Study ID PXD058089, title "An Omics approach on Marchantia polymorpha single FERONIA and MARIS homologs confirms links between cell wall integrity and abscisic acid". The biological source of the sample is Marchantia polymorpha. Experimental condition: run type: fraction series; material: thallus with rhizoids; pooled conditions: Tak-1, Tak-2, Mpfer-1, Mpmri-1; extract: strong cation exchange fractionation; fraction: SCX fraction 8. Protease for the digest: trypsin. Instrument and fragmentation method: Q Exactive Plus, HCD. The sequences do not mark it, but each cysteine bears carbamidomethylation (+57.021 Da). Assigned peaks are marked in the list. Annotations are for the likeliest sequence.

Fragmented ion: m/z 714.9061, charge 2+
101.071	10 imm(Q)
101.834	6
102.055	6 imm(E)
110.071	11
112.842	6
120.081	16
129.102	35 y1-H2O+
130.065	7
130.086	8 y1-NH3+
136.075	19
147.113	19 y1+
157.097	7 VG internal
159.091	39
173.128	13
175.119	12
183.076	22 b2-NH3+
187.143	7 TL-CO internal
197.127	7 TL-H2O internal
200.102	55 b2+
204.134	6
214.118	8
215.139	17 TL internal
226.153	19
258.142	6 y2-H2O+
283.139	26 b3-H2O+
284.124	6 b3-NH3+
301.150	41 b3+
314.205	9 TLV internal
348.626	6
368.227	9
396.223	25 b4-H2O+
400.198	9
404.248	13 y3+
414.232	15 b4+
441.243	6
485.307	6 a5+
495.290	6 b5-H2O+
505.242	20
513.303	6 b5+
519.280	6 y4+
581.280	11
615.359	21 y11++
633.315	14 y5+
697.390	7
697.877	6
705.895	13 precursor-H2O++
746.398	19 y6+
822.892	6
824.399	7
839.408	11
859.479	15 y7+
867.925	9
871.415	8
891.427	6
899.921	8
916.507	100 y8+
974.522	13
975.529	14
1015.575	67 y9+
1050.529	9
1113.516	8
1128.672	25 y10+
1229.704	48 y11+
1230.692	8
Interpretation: AQTLVGLLNDKEK
Confidence in the match: very high
Calculated mass: 1427.7984 Da | Precursor error: -0.5 ppm | Matched intensity: 67% | Backbone bonds with an ion: 10 of 12